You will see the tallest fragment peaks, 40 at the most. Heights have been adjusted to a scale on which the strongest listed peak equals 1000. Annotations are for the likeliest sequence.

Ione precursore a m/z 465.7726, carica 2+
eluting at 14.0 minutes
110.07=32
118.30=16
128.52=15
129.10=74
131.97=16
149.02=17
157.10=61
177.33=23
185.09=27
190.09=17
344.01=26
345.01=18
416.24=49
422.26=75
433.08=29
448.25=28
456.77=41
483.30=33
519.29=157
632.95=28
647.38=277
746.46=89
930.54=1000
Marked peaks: 448.25 [y_4], 519.29 [y_5 +A], 647.38 [y_6 +K], 746.46 [y_7 +V], 422.26 [y_8^2+ +P], 185.09 [b_2 +SP], 483.30 [b_5 +VKA], 157.10 [a_2], 456.77 [precursor-18^2+], 930.54 [precursor]
Candidate: SPVKASRSV
Posterior probability: 0.99
Modified residues: none | Elemental formula: C39H71N13O13 | Monoisotopic mass: 929.5294 Da | From protein: Uncharacterized protein C15orf39 (C15orf39, Q6ZRI6) | Species: Homo sapiens | Neutral mass: 929.531 Da | Residues the ladder does not order: S6-V9

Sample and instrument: The sample derives from Homo sapiens. Experimental condition: material: primary tumor tissue (colon); clinical group: colorectal adenocarcinoma; extract: HLA class I peptides (W6/32 immunoprecipitation). Was there a digestion step? No, the peptides were measured without protease treatment. The instrument in this experiment was Orbitrap Ascend.